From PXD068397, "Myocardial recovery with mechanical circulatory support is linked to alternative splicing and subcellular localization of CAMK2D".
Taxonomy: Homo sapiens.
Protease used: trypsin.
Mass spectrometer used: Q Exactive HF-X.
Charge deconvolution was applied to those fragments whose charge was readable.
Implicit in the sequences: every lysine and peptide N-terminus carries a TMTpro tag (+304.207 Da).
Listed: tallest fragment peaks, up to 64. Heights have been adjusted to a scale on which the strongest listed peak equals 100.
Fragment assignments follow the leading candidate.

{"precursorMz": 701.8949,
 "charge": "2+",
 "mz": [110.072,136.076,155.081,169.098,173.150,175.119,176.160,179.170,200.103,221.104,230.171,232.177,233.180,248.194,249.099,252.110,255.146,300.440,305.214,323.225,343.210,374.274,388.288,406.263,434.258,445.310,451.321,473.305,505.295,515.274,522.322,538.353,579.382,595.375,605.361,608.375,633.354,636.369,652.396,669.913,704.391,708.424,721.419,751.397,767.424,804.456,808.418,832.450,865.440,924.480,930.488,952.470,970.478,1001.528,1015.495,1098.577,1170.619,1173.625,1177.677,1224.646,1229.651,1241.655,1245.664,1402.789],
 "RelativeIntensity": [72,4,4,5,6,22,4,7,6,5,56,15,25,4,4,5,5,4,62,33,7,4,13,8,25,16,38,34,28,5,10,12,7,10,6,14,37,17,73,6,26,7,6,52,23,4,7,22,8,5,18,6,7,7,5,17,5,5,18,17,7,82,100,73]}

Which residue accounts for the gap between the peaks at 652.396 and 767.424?
The gap is 115.028, which matches aspartate (D), residue mass 115.027.

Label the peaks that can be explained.
136.076 = Imm-Y | 305.214 = cleaved tag | 374.274 = a1 | 445.310 = a2 | 451.321 = y1 | 473.305 = b2 | 538.353 = y2 | 595.375 = y3 | 608.375 = a3 | 636.369 = b3 | 652.396 = y4 | 751.397 = b4 | 767.424 = y5 | 808.418 = b5 | 865.440 = b6 | 924.480 = a7 | 930.488 = y6 | 952.470 = b7 | 1001.528 = y7 | 1402.789 = parent

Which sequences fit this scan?
PAYDGGSK
How sure: 0.99

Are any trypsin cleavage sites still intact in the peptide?
Zero.

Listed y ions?
y1, y2, y3, y4, y5, y6 and y7.

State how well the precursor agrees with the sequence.
+0.2 ppm, based on a calculated m/z of 701.8947.